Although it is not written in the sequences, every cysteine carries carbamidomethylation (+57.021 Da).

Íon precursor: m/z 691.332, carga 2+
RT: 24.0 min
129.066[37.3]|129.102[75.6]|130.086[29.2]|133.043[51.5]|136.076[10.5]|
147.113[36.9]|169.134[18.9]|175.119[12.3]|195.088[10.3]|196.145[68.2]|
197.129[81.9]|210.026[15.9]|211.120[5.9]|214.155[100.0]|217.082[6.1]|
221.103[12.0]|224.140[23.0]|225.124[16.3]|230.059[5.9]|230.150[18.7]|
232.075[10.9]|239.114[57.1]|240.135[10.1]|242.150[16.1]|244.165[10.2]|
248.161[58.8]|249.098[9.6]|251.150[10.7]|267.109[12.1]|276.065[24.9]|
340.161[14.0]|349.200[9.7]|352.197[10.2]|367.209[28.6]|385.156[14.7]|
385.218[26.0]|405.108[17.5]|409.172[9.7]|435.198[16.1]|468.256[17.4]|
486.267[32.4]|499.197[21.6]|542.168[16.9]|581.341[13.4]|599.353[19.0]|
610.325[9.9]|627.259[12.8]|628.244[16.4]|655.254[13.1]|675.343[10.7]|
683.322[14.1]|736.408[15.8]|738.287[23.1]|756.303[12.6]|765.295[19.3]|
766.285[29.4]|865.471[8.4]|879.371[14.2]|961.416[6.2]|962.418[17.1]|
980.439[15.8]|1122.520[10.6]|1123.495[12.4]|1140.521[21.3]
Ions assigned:
y1: 147.113
y2: 248.161
y3: 385.218
y4: 486.267
y5: 599.353
y6: 736.408
y9: 1140.521
b2: 242.150
y1-H2O: 129.102
y1-NH3: 130.086
y2-H2O: 230.150
y3-H2O: 367.209
y4-H2O: 468.256
y5-H2O: 581.341
y9-NH3: 1123.495
b2-H2O: 224.140
b2-NH3: 225.124
b3-NH3: 385.156
b4-H2O: 499.197
b5-H2O: 628.244
b6-H2O: 765.295
b6-NH3: 766.285
b7-NH3: 879.371
a2: 214.155
internal TH-CO: 211.120
internal TH-H2O: 221.103
internal TH: 239.114
internal EH-H2O: 249.098
internal HL: 251.150
internal EH: 267.109
internal CD: 276.065
internal THT: 340.161
internal HLT: 352.197
internal CDE: 405.108
internal CDEH: 542.168
imm C(cam): 133.043
Top candidate: QICDEHLTHTK [0.99]
Formula: C57H92N18O20S | Calculated monoisotopic mass: 1380.6456 Da | Intensity explained: 65% | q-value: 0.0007 | Order taken from the database: Q1-I2, C3-E5

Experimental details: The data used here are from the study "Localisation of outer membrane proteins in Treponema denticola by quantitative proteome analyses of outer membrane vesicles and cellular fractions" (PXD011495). This sample is of Treponema denticola ATCC 35405 origin. Sample details: strain: ATCC 35405. Cleaved with trypsin. The peptide ions were fragmented by HCD; the mass spectrometer was Q Exactive.